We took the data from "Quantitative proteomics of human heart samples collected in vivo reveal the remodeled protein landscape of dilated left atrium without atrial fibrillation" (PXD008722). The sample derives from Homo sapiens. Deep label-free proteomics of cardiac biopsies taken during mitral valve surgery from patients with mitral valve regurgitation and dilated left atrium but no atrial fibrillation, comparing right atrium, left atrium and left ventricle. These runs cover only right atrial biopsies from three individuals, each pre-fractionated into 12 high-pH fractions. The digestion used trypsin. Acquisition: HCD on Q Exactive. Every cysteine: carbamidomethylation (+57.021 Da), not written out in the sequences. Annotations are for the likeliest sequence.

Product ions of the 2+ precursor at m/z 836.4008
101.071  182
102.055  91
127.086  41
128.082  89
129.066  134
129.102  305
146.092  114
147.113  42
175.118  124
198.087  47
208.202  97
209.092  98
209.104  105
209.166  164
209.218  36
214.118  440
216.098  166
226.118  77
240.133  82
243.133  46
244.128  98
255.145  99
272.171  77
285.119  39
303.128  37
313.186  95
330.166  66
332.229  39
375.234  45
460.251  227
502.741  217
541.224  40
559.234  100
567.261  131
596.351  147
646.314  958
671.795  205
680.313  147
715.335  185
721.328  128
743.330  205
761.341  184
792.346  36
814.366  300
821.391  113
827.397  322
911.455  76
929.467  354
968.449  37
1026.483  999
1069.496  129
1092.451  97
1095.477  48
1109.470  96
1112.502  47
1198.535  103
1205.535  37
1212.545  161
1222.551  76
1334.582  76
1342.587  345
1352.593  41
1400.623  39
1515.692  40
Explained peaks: 1026.48 b9, 646.31 y6, 214.12 b2, 1342.59 y12-NH3, 827.40 p-H2O(2+), 460.25 y4, 502.74 y9(2+), 671.80 y12-NH3(2+), 743.33 y7-H2O, 761.34 y7, 1212.55 b11, 680.31 y12(2+), 567.26 y10(2+), 721.33 y13-NH3(2+), 175.12 y1, 255.15 y2-NH3, 313.19 b3, 102.06 imm E, 272.17 y2, 911.46 b8, 1400.62 b13
Peptide matches: {"VNVPEESRN[Deamidated]GETSPR": 0.99}
Mods: deamidation on N9
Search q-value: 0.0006
Measured neutral mass: 1670.787 Da